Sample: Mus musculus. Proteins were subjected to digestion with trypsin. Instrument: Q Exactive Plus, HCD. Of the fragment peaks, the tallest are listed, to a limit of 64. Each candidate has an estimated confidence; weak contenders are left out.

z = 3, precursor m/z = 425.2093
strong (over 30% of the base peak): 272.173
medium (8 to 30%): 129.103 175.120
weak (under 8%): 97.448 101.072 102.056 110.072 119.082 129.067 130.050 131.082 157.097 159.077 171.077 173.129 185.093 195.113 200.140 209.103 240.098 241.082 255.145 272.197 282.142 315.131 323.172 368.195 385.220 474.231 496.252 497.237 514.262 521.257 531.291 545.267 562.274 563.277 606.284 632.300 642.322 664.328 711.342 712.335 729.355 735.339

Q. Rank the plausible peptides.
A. KAGQEQSASDPR
Reliability: 0.99
Next best: none found

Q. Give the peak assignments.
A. 272.173 [y2]; 175.120 [y1]; 632.300 [y6]; 101.072 [imm(Q)]; 102.056 [imm(E)]; 514.262 [b5]; 385.220 [b4]; 545.267 [y5]; 474.231 [y4]; 129.067 [int AG]; 368.195 [b4-NH3]; 255.145 [y2-NH3]; 131.082 [int SA-CO]; 642.322 [b6]; 711.342 [b7-H2O]; 315.131 [int GQE]; 497.237 [b5-NH3]; 729.355 [b7]; 159.077 [int SA]; 712.335 [b7-NH3]; 496.252 [b5-H2O]; 200.140 [b2]

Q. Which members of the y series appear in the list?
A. y1, y2, y4, y5 and y6.